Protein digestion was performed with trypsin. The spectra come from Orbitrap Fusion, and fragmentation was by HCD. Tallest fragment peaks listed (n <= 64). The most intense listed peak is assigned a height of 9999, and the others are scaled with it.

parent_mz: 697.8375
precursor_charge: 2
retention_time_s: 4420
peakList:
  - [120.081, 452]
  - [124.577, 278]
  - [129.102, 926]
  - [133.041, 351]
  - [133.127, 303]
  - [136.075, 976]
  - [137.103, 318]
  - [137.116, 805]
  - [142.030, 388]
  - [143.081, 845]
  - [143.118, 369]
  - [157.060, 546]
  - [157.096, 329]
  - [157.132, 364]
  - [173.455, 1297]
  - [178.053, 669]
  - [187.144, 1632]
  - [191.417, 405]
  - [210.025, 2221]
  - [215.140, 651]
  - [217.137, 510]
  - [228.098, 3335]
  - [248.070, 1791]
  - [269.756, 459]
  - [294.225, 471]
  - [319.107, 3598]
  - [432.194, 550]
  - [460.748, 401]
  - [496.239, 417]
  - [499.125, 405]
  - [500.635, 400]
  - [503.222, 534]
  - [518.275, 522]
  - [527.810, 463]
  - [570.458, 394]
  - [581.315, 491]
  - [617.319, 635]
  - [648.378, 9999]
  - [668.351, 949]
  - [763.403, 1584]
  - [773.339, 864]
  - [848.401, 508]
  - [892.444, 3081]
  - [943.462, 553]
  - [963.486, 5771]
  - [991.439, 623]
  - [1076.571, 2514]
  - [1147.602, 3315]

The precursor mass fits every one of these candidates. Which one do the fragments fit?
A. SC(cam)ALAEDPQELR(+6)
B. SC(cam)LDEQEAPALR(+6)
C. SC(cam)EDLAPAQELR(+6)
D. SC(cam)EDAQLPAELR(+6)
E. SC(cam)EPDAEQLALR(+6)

Answer: A

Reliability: firm
Peak assignments: 248.070 -> b2, 294.225 -> y2, 319.107 -> b3, 432.194 -> b4, 503.222 -> b5, 648.378 -> y5, 763.403 -> y6, 892.444 -> y7, 963.486 -> y8, 1076.571 -> y9, 1147.602 -> y10